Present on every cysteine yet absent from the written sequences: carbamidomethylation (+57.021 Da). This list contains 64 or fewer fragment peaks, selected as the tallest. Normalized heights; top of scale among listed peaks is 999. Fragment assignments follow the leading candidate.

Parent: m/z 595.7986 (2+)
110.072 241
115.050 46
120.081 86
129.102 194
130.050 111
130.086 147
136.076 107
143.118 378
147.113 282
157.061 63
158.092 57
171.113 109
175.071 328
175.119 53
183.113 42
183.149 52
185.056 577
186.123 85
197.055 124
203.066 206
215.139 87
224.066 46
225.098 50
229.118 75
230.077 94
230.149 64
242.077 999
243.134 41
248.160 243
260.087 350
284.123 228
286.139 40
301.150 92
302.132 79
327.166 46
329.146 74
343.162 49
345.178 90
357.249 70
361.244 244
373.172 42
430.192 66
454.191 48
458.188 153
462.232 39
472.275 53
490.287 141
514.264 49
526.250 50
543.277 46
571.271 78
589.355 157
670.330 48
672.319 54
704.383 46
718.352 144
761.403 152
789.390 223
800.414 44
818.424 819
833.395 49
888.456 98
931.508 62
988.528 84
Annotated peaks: 115.05 is int(GG), 129.10 is y(1)-H2O, 130.09 is y(1)-NH3, 143.12 is int(GL-CO), 147.11 is y(1), 171.11 is int(GL), 175.07 is a(2), 185.06 is b(2)-H2O, 203.07 is b(2), 215.14 is int(LT), 229.12 is int(VE), 230.08 is int(GGD), 230.15 is y(2)-H2O, 242.08 is b(3)-H2O, 243.13 is int(EL), 248.16 is y(2), 260.09 is b(3), 329.15 is int(GGDV), 343.16 is int(LGGD), 345.18 is a(4), 361.24 is y(3), 373.17 is b(4), 430.19 is b(5), 472.28 is y(4)-H2O, 490.29 is y(4), 589.36 is y(5), 704.38 is y(6), 761.40 is y(7), 800.41 is y(8)-H2O, 818.42 is y(8), 931.51 is y(9), 988.53 is y(10)
Likeliest peptide: DSGLGGDVELTK
Certainty: firm, 99%
Next best: n/a
Monoisotopic mass: 1189.5826 Da
Mass error: +0.0 ppm
Share of listed intensity explained: 70%
Backbone bonds with an ion: 10 of 11
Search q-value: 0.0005
From protein: Uncharacterized protein LOC118269000 isoform X4 (LOC118269000, A0A9R0EK25)
Residues: 46-57
Stretches of unproven order: D1-S2

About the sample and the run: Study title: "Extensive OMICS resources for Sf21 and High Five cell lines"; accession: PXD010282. Organisms in this study: Spodoptera frugiperda and Trichoplusia ni. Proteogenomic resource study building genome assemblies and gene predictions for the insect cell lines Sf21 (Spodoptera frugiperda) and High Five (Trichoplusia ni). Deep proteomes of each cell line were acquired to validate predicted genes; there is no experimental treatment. Sample details: strain: Sf21; material: cells; extract: tryptic peptides, high pH reversed-phase prefractionated; method: MaxQuant Andromeda peak list, HCD FTMS. The sample was digested using trypsin. Charge deconvolution was applied to those fragments whose charge was readable.